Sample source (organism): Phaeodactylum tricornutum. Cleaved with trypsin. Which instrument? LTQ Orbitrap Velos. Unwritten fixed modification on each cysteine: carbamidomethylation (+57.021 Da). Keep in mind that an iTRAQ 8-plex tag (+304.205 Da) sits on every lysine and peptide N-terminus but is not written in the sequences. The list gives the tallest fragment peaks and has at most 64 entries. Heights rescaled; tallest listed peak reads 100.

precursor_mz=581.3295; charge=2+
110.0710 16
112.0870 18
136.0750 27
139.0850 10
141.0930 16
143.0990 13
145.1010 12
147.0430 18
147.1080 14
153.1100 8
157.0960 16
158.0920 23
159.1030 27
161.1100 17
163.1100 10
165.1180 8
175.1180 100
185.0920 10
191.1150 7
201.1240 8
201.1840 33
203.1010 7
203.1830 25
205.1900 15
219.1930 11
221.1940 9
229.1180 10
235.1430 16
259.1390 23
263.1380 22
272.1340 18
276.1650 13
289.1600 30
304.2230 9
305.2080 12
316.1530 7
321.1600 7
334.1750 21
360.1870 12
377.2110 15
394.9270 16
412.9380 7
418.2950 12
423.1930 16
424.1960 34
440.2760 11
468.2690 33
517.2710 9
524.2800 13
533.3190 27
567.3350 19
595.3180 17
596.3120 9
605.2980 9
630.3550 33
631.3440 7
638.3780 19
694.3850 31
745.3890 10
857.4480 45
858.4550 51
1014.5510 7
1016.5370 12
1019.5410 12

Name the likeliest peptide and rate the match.
- YVAFTTR | 99%

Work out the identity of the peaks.
m/z 175.1180: y1
m/z 468.2690: b1
m/z 694.3850: y6
m/z 289.1600: y5-18^2
m/z 136.0750: Imm-Y
m/z 158.0920: y1-17
m/z 259.1390: y2-17
m/z 638.3780: b3
m/z 112.0870: Imm-R-17
m/z 595.3180: y5
m/z 377.2110: y3
m/z 524.2800: y4
m/z 276.1650: y2
m/z 360.1870: y3-17
m/z 440.2760: a1

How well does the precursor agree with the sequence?
The calculated m/z equals 581.3321; accordingly, the error equals -4.5 ppm.

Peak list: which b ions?
b1 and b3.

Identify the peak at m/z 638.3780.
You are looking at b3 at m/z 638.3780, which corresponds to the first 3 residues (YVA), charge 1+.